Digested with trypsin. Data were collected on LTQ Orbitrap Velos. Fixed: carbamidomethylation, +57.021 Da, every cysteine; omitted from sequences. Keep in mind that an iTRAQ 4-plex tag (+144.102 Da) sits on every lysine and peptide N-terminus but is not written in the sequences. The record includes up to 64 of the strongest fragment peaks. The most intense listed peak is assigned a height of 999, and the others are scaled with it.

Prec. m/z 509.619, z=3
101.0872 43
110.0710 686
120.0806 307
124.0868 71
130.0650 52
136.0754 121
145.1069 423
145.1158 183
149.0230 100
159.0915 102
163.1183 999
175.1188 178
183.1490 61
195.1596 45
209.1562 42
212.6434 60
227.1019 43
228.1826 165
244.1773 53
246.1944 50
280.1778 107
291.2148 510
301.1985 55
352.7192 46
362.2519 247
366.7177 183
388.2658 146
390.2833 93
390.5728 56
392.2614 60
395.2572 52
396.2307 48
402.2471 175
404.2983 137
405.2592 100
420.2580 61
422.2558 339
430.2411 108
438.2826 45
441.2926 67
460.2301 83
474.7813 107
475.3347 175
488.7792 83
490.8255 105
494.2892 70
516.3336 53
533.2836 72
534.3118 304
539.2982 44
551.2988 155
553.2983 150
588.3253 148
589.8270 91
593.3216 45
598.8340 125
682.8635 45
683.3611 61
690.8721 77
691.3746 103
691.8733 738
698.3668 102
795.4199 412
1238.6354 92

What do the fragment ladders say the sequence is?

Precursor m/z 509.619, charge 3+, neutral mass 1525.835 Da.

y series | from C-terminus | start H2O + H+ (19.018):
y1 291.2148: +272.1970 = K(+144.10)
y2 422.2558: +131.0410 = M
y3 551.2988: +129.0430 = E
y4 698.3668: +147.0680 = F
y5 795.4199: +97.0531 = P
Taking the last y ion from MH+ leaves 731.42 = a stretch that the mass alone does not identify

These steps get as far as [731.42 Da]PFEMK, leaving the gaps open.

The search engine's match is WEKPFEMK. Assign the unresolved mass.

The gap of 731.42 is (+144.10)-WEK(+144.10), calculated 731.421.
Whole peptide: calculated 1525.833 Da, measured 1525.835.

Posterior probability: 99%
Peak annotations:
291.2148 → y1 +K
422.2558 → y2 +M
551.2988 → y3 +E
698.3668 → y4 +F
795.4199 → y5 +P
534.3118 → y6^2 +K
598.8340 → y7^2 +E
460.2301 → b2 +WE
366.7177 → b3^2 +K
488.7792 → b5^2 +PF
553.2983 → b6^2 +E
533.2836 → y3-H2O
589.8270 → y7-H2O^2
120.0806 → imm. F
159.0915 → imm. W